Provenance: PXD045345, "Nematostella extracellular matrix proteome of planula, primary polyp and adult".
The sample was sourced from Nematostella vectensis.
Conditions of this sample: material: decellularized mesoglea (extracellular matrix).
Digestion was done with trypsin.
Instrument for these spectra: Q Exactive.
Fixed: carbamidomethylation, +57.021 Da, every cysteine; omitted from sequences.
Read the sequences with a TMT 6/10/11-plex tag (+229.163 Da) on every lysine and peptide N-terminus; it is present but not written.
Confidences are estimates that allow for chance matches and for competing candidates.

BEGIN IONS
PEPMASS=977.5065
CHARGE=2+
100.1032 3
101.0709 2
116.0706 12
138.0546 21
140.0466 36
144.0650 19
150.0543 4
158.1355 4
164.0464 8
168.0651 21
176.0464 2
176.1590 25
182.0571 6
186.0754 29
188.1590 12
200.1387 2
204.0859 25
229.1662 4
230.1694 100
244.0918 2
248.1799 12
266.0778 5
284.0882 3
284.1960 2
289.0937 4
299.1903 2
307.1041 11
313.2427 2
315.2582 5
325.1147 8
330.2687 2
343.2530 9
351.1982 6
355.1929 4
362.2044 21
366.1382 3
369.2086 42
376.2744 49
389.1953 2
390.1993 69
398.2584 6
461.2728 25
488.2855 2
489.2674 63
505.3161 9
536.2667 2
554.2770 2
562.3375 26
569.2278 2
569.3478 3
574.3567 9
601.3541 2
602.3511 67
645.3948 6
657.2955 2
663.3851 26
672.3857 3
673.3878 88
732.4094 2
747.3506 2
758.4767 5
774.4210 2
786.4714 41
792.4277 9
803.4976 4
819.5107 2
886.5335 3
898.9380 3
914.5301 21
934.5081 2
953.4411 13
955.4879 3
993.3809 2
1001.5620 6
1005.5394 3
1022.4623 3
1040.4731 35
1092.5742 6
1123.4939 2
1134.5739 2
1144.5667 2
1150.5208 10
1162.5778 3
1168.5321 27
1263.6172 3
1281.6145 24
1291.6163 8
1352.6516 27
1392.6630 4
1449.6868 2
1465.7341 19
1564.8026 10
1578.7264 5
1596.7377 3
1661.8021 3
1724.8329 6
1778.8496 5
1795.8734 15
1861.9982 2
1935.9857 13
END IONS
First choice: unassigned